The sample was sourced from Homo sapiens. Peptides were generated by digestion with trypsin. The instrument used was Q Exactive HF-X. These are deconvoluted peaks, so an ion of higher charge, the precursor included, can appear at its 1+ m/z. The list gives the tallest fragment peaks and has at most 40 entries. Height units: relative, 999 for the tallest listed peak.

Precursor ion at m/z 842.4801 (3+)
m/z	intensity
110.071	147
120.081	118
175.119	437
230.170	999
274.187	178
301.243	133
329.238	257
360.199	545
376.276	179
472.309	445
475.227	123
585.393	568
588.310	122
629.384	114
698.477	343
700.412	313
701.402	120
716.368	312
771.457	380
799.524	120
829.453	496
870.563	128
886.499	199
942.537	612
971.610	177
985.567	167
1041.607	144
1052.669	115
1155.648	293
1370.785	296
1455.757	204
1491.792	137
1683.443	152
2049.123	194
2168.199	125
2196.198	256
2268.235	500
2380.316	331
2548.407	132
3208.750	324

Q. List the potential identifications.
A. NK[+229.1629]ILTATVDNANVLLQIDNAR
Match probability: 0.99

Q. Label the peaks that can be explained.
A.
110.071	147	?
120.081	118	?
175.119	437	y1
230.170	999	intact tag
274.187	178	?
301.243	133	?
329.238	257	?
360.199	545	y3
376.276	179	?
472.309	445	b2
475.227	123	y4
585.393	568	b3
588.310	122	y5
629.384	114	?
698.477	343	b4
700.412	313	?
701.402	120	?
716.368	312	y6
771.457	380	?
799.524	120	b5
829.453	496	y7
870.563	128	b6
886.499	199	?
942.537	612	y8
971.610	177	b7
985.567	167	?
1041.607	144	y9
1052.669	115	b8-H2O
1155.648	293	y10
1370.785	296	b11
1455.757	204	y13
1491.792	137	?
1683.443	152	?
2049.123	194	?
2168.199	125	?
2196.198	256	?
2268.235	500	?
2380.316	331	?
2548.407	132	?
3208.750	324	?

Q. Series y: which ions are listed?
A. y1, y3, y4, y5, y6, y7, y8, y9, y10 and y13.